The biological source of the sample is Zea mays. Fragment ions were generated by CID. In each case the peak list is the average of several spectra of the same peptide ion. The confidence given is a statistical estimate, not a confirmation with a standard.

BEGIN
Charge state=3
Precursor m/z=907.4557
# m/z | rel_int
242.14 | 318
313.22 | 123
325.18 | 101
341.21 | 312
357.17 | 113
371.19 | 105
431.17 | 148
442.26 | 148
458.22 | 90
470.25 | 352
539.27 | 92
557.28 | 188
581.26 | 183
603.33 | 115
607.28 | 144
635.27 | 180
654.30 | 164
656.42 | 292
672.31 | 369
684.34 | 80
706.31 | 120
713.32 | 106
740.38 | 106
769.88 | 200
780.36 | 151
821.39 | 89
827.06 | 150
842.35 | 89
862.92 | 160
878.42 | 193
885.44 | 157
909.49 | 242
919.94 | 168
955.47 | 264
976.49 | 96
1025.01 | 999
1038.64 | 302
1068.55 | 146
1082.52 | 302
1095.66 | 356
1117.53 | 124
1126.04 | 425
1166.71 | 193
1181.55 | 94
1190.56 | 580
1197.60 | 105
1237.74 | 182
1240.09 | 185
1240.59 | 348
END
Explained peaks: 242.14 b_3, 313.22 a_4, 325.18 internal-PLN, 341.21 b_4, 371.19 internal-ELAG, 431.17 internal-VESD, 442.26 a_5, 470.25 b_5, 539.27 b_6-H2O, 557.28 b_6, 603.33 y_5, 654.30 b_7-H2O, 672.31 b_7, 740.38 y_6, 769.88 y_16++, 827.06 y_24+++, 862.92 y_17++, 919.94 y_18++, 955.47 y_9, 976.49 y_19++, 1025.01 y_20++, 1068.55 y_10, 1082.52 y_21++, 1117.53 y_22-NH3++, 1126.04 y_22++, 1181.55 y_23-H2O++, 1190.56 y_23++, 1197.60 y_11, 1240.09 y_24++, 1240.59 y_24++ isotope
Candidate: GAIVESDPLNWGAAAAELAGSHLDEVK
How sure: 0.99
PTMs: none
Formula: C119H186N32O41
Share of listed intensity explained: 68%
Bond coverage: 14 of 26
Order taken from the database: G1-I3, G12-A16, A19-S21, L23-K27